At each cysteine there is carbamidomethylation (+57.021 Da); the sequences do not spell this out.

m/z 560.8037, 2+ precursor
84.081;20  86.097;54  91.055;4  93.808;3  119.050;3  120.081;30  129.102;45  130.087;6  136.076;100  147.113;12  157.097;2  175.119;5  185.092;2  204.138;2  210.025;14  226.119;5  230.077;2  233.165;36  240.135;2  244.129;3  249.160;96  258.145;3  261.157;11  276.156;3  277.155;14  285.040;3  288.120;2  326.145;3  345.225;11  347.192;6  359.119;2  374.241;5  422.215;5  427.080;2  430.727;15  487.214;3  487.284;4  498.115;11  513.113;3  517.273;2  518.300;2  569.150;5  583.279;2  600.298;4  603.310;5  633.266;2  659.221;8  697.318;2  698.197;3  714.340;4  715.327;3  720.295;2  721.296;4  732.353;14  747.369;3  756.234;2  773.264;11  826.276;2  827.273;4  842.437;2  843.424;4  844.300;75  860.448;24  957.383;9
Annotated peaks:
147.113: y_1 +K
374.241: y_3 +LN
603.310: y_5 +ND
732.353: y_6 +E
261.157: b_2 +FI
518.300: b_4 +KE
747.369: b_6 +ND
860.448: b_7 +L
430.727: b_7^2
129.102: y_1-18
130.087: y_1-17
244.129: y_2-17
714.340: y_6-18
715.327: y_6-17
842.437: b_7-18
843.424: b_7-17
422.215: b_7-17^2
233.165: a_2
359.119: int END
487.214: int KEND
84.081: K-17 immonium
86.097: L/I immonium
120.081: F immonium
Proposed peptide: FIKENDLNK (confidence 0.99)
Mods: none
Precursor mass error: +0.4 ppm
Matched intensity: 41%
Bonds covered: 6 of 8
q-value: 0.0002
From protein: Uncharacterized protein (PBR_2624, D8DYX9)
Order not shown by the fragments: F1-I2, N5-D6

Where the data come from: Source species: Segatella baroniae B14. The peptides come from proteins digested with trypsin. Acquired on Q Exactive HF with HCD.